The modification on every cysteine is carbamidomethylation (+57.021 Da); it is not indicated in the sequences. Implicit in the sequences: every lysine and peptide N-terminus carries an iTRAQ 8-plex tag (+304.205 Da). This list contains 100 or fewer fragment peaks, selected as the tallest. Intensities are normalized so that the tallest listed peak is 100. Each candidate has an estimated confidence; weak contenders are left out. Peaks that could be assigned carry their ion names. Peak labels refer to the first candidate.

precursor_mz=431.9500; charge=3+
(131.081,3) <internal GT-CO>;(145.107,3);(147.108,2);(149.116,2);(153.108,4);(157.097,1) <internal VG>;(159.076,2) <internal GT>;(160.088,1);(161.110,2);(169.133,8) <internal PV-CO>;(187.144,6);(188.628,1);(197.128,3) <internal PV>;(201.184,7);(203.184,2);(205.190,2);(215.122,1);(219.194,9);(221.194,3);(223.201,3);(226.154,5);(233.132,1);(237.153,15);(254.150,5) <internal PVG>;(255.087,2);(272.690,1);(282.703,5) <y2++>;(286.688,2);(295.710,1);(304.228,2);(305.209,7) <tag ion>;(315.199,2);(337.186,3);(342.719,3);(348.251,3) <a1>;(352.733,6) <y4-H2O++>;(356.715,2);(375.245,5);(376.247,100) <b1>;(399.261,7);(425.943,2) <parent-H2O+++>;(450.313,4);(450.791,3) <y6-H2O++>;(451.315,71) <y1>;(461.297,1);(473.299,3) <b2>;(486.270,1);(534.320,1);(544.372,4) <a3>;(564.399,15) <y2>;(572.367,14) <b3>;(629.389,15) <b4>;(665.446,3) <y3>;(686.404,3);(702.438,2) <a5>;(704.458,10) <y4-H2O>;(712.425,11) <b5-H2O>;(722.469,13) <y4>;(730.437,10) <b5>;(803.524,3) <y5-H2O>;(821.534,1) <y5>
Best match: APVGTIK
Confidence: near certain
Molecular formula: C45[13C]14H104N14[15N]2O15
Calculated mass: 1292.8277 Da
Bond coverage: 6 of 6
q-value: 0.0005
Protein: Uncharacterized protein (PHATRDRAFT_50236, B7GDE6)
Protein's organism: Phaeodactylum tricornutum
Observed mass: 1292.828 Da
Order not shown by the fragments: none

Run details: The biological source of the sample is Phaeodactylum tricornutum. The sample: material: cells. Proteins were cut into peptides with trypsin. For these measurements the instrument was LTQ Orbitrap Velos.